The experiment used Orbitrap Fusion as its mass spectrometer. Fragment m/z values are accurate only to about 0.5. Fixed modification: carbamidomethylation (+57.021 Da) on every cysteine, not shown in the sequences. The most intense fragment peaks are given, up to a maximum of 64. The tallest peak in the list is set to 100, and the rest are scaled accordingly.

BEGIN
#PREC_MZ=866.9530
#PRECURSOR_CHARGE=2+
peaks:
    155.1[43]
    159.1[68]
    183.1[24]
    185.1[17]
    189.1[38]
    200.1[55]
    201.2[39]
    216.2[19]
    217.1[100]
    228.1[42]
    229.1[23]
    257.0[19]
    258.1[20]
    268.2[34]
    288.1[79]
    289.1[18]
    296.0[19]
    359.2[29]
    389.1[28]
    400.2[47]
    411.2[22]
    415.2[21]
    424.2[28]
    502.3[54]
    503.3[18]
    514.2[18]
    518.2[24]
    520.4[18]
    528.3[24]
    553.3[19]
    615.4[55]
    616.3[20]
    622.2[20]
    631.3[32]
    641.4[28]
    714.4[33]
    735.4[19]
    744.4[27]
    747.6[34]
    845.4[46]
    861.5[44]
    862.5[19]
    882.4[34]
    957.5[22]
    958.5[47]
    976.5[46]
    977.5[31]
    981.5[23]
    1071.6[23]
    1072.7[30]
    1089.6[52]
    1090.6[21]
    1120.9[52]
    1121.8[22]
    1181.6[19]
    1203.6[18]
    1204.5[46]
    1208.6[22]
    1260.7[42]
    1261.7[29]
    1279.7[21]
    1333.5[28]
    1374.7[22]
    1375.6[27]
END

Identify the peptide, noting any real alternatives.
SEAANGNLDFVLSFLK(+8)
Conf.: near certain

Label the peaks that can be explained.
{"y1": 155.1, "y2": 268.2, "y3": 415.2, "y4": 502.3, "y5": 615.4, "y6": 714.4, "y7": 861.5, "y8": 976.5, "y9": 1089.6, "y10": 1203.6, "y11": 1260.7, "y12": 1374.7, "b2": 217.1, "b3": 288.1, "b4": 359.2, "y9-H2O": 1071.6, "a2": 189.1, "y4 M+1": 503.3, "y7 M+1": 862.5, "y8 M+1": 977.5, "y9 M+1": 1090.6, "y11 M+1": 1261.7}

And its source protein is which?
Leucine-rich PPR motif-containing protein, mitochondrial (LRPPRC, P42704), residues 514 to 529.

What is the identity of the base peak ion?
At m/z 217.1 the ion is b2, which denotes the first 2 residues (SE), charge 1+.

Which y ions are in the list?
y1, y2, y3, y4, y5, y6, y7, y8, y9, y10, y11 and y12.

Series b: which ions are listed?
b2, b3 and b4.